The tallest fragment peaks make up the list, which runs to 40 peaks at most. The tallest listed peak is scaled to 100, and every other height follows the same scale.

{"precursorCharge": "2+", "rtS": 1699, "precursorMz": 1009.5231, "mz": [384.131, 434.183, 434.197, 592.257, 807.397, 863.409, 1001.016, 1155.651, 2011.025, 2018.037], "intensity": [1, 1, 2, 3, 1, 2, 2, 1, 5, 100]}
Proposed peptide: KVTTNAEIAQVGTISAN(deam)GDK (prob. 0.55); or anything else (prob. 0.45)
Observed mass: 2017.032 Da
Peak labels: y4+ at 434.18 | y6+ at 592.26 | y9+ at 863.41 | b11+ at 1155.65 | precursor-NH3++ at 1001.02 | precursor+ at 2018.04

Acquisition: Source organism: Caulobacter vibrioides NA1000. Sample conditions: strain: NA1000; material: whole cells. Cleaved with trypsin. Measured on timsTOF Pro.